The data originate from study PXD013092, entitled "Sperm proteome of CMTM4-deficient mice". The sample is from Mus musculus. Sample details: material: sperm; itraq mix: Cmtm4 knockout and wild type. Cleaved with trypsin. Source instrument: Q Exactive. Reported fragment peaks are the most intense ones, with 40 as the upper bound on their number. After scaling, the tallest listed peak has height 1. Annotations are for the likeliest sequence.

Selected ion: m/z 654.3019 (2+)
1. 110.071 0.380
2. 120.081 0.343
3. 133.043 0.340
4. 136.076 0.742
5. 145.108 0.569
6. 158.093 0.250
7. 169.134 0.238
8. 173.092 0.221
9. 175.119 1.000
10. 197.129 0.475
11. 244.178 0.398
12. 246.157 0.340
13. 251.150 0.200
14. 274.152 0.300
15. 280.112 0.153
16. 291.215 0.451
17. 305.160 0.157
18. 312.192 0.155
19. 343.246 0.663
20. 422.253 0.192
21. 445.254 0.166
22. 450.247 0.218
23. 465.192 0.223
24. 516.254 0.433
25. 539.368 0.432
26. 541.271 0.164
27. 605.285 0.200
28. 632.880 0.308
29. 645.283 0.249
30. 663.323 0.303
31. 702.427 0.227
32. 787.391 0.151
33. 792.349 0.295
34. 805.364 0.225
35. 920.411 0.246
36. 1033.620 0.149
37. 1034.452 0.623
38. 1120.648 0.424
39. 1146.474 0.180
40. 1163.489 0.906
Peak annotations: 120.081 [imm. F], 133.043 [imm. C(cam)], 136.076 [imm. Y], 145.108 [cleaved tag], 158.093 [y1-NH3], 175.119 [y1], 246.157 [a1], 274.152 [b1], 305.160 [y2-NH3], 465.192 [y3-NH3], 516.254 [b3], 645.283 [y4], 663.323 [b4], 792.349 [y5], 920.411 [y6], 1034.452 [y7]
Leading candidate: [iTRAQ4plex]-ENQFYC[Carbamidomethyl]FR
How sure: 0.99
Modified residues: an iTRAQ 4-plex tag on the N-terminus and carbamidomethylation on C6 | Calculated mass: 1306.5886 Da | Intensity explained: 47% | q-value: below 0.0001 | Observed mass: 1306.589 Da | Order taken from the database: Y5-F7